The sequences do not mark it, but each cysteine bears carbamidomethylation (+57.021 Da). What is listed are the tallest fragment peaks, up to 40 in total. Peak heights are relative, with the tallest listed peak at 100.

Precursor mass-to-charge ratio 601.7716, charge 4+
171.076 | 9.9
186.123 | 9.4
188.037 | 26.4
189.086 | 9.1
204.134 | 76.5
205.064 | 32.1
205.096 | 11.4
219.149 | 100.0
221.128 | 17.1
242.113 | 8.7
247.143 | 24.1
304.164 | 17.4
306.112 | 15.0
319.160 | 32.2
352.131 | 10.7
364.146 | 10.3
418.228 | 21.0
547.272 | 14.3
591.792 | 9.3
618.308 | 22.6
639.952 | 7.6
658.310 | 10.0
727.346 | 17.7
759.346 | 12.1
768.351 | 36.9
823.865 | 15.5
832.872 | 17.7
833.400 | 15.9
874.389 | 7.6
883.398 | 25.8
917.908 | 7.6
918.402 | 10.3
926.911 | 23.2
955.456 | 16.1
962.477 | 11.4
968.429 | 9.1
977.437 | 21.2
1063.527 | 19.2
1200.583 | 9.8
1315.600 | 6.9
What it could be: {"VFGM[+15.9949]TSTEGYDHTESKAEVDGK": "firm, 99%"}
Modified residues: oxidation on M4; Monoisotopic mass: 2403.0536 Da; Mass error: +1.5 ppm; Matched intensity: 85%; Cleavages seen: 16 of 21; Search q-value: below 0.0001; Protein: Flavodoxin-like domain-containing protein (PTTT1_LOCUS35102, A0A8J9X989); Residues: 154-175; Protein's organism: Phaeodactylum tricornutum
Explained peaks:
  204.134 y2
  319.160 y3
  418.228 y4
  547.272 y5
  618.308 y6
  962.477 y9
  1063.527 y10
  1200.583 y11
  1315.600 y12
  658.310 y12^2
  768.351 y14^2
  832.872 y15^2
  883.398 y16^2
  926.911 y17^2
  977.437 y18^2
  247.143 b2
  304.164 b3
  186.123 y2-18
  591.792 y11-18^2
  759.346 y14-18^2
  823.865 y15-18^2
  874.389 y16-18^2
  917.908 y17-18^2
  918.402 y17-17^2
  968.429 y18-18^2
  219.149 a2
  171.076 TS-18 internal
  189.086 TS internal
  205.064 GM[+15.9949] internal
  205.096 FG internal
  306.112 GM[+15.9949]T internal
  352.131 FGM[+15.9949] internal

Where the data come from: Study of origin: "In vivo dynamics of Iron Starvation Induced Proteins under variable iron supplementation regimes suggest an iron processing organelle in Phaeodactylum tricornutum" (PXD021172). The analysed material came from Phaeodactylum tricornutum. Sample conditions: material: cells. Proteolysis: trypsin. These spectra were measured on Q Exactive Plus.